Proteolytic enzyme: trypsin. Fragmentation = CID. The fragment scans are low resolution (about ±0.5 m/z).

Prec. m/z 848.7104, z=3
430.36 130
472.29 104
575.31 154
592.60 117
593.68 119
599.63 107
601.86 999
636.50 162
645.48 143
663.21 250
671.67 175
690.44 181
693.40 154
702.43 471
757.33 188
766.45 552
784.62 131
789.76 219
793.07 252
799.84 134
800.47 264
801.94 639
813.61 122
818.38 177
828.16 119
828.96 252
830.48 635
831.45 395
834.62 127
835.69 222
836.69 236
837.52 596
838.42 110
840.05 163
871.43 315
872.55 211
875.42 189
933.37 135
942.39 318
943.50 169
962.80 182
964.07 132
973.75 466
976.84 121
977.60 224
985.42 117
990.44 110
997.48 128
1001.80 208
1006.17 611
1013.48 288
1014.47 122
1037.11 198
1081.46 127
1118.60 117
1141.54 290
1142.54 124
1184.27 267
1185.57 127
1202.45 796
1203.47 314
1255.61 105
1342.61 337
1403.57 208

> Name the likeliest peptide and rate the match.
KEDAENLAAAQGGSPDDGQDGSQQR - firm, 99%

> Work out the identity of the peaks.
y5 (575.31), y6 (690.44), y7 (818.38), y8 (875.42), y9 (990.44), y11 (1202.45), y11++ (601.86), y12++ (645.48), y14 (1403.57), y14++ (702.43), y15++ (766.45), y16++ (801.94), y17++ (837.52), b8 (871.43), b9 (942.39), b10 (1013.48), b11 (1141.54), b13 (1255.61), b14 (1342.61), b14++ (671.67), b17++ (835.69), b20++ (985.42), b24++ (1185.57), y14-H2O++ (693.40), b8 iso1 (872.55), b9 iso1 (943.50), b10 iso1 (1014.47), b11 iso1 (1142.54), y11 iso1 (1203.47)

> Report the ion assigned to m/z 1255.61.
m/z: 1255.61 | Ion: b13 | Description: the first 13 residues (KEDAENLAAAQGG), charge 1+

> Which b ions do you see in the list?
b8, b9, b10, b11, b13, b14, b17, b20 and b24.

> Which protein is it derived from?
Brefeldin A-inhibited guanine nucleotide-exchange protein 1 (CGI_10003058, K1PST9), residues 1623 to 1647.

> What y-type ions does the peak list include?
y5, y6, y7, y8, y9, y11, y12, y14, y15, y16 and y17.